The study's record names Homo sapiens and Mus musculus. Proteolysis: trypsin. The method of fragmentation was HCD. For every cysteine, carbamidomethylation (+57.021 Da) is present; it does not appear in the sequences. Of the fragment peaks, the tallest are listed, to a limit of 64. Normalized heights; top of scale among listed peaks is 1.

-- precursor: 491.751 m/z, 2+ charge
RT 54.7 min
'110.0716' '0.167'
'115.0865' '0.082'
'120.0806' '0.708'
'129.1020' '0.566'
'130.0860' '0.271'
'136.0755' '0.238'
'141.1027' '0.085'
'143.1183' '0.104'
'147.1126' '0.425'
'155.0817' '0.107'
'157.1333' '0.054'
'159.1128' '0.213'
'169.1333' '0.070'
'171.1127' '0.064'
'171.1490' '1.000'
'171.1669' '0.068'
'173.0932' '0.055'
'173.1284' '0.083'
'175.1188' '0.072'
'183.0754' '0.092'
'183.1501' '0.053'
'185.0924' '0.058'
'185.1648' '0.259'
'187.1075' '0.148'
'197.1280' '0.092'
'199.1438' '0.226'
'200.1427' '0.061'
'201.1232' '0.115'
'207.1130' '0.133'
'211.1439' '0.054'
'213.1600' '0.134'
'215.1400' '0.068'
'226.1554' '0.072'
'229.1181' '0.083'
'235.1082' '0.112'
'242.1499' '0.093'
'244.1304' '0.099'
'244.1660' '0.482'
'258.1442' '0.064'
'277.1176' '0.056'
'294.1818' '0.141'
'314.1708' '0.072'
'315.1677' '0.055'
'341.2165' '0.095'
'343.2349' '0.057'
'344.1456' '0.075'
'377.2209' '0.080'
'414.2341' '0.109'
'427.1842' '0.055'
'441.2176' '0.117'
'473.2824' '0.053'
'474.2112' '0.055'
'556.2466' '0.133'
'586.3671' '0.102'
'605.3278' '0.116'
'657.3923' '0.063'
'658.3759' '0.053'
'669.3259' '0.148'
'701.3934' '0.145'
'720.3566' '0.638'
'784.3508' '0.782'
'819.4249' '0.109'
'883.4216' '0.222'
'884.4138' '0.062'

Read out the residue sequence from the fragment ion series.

The precursor appears at m/z 491.751 with charge 2+; its neutral mass is 981.487 Da.

Starting from water plus a proton (19.018), the y series reads from the C-terminus:
y1 147.1126: +128.0948 = K
y2 294.1818: +147.0692 = F
y3 441.2176: +147.0358 = M(+15.99)
y4 556.2466: +115.0290 = D
y5 669.3259: +113.0793 = L/I
y6 784.3508: +115.0249 = D
y7 883.4216: +99.0708 = V
From the last y ion up to MH+: 99.07 = V

The b ions, taken from the N-terminus, build up from a proton (1.007):
b2 199.1438: +198.1365 = maybe V + V
b3 314.1708: +115.0270 = D

This spectrum was matched to VVDLDM(+15.99)FK, which has a computed mass of 981.484 Da. The steps do not tell L from I, so the letters chosen there are not shown by the ladders.

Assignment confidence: confident, 99%
Interpreted peaks: 171.1490 [a(2)], 784.3508 [y(6)], 120.0806 [immonium F], 720.3566 [y(6)-CH4SO], 129.1020 [y(1)-H2O], 147.1126 [y(1)], 130.0860 [y(1)-NH3], 199.1438 [b(2)], 883.4216 [y(7)], 669.3259 [y(5)], 294.1818 [y(2)], 556.2466 [y(4)], 441.2176 [y(3)], 605.3278 [y(5)-CH4SO], 201.1232 [int DL-CO], 819.4249 [y(7)-CH4SO], 229.1181 [int DL], 377.2209 [y(3)-CH4SO], 344.1456 [int DLD], 314.1708 [b(3)]